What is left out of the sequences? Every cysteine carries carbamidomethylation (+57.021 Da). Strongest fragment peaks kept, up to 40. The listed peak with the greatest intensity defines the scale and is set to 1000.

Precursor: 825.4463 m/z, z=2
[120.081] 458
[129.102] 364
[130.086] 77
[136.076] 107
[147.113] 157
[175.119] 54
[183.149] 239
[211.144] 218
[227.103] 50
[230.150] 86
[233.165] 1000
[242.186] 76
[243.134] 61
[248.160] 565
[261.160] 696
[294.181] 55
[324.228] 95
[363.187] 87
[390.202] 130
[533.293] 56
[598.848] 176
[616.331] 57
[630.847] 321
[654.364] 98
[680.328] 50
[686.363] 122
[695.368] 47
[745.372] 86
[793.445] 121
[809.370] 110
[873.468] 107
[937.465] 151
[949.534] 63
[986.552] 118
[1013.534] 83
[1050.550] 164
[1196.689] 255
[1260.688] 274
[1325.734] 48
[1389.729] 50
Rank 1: FLEPILKEM(+15.99)GLDTK
Certainty: 0.99
PTMs: oxidation on M9
Elemental formula: C75H124N16O23S
Error: +2.1 ppm
Explained intensity: 94%
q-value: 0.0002
Protein match: Succinyl-diaminopimelate desuccinylase (COPRO5265_0246, B5Y767)
Residues: 44-57
Precursor neutral mass: 1648.878 Da
Order taken from the database: F1-L2, P4-I5, G10-L11
Interpreted peaks:
[120.081] 458 imm F
[129.102] 364 y1-H2O
[130.086] 77 y1-NH3
[136.076] 107 none
[147.113] 157 y1
[175.119] 54 none
[183.149] 239 internal-PI-CO
[211.144] 218 internal-PI
[227.103] 50 internal-EP
[230.150] 86 y2-H2O
[233.165] 1000 a2
[242.186] 76 internal-LK
[243.134] 61 internal-LE
[248.160] 565 y2
[261.160] 696 b2
[294.181] 55 none
[324.228] 95 internal-PIL
[363.187] 87 y3
[390.202] 130 b3
[533.293] 56 y5
[598.848] 176 y11-CH4SO^2
[616.331] 57 y6-CH4SO
[630.847] 321 y11^2
[654.364] 98 none
[680.328] 50 y6
[686.363] 122 y12-H2O^2
[695.368] 47 y12^2
[745.372] 86 y7-CH4SO
[793.445] 121 precursor-CH4SO^2
[809.370] 110 y7
[873.468] 107 y8-CH4SO
[937.465] 151 y8
[949.534] 63 none
[986.552] 118 y9-CH4SO
[1013.534] 83 none
[1050.550] 164 y9
[1196.689] 255 y11-CH4SO
[1260.688] 274 y11
[1325.734] 48 y12-CH4SO
[1389.729] 50 y12

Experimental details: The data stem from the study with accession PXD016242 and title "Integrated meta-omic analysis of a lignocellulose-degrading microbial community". Sample conditions: organism: SEM1b microbial consortium (Ruminiclostridium thermocellum, Coprothermobacter proteolyticus, Methanothermobacter thermautotrophicus and others); material: cells from culture; medium: spruce cellulose medium; time: 23 h. Cleavage enzyme: trypsin. MS/MS on Q Exactive, fragmentation by HCD.